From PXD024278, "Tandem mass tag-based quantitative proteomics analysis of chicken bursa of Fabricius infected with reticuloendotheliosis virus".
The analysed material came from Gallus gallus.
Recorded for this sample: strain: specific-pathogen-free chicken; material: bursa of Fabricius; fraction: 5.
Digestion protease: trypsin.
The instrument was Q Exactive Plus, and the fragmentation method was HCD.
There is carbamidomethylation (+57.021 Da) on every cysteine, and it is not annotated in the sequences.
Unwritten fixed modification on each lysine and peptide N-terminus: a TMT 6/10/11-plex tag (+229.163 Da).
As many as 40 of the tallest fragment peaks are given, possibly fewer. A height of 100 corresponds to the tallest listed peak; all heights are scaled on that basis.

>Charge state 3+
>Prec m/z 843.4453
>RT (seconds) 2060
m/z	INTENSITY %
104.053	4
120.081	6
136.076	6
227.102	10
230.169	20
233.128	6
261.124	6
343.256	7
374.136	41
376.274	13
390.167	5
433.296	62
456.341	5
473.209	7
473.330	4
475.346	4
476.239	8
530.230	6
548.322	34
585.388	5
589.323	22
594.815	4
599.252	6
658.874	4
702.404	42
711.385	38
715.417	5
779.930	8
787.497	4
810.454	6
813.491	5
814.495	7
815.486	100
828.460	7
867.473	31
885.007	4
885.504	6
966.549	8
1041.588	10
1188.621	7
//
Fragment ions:
376.27: y1
433.30: y2
548.32: y3
711.39: y4
810.45: y5
867.47: y6
966.55: y7
476.24: b2
589.32: b3
702.40: b4
815.49: b5
1041.59: b7
1188.62: b8
787.50: a5
227.10: internal-PE
374.14: internal-PEM[+15.9949]
530.23: internal-PEM[+15.9949]VG
104.05: immonium M
136.08: immonium Y
230.17: intact tag
Suggested sequence: DMIILPEM[+15.9949]VGSMVGVYN[+0.9840]GK
ID confidence: fairly high
Molecular formula: C106[13C]8H188N22[15N]2O33S3; Error: -0.0 ppm; Share of listed intensity explained: 81%; Measured neutral mass: 2527.314 Da; Order not shown by the fragments: D1-M2, P6-E7, V9-M12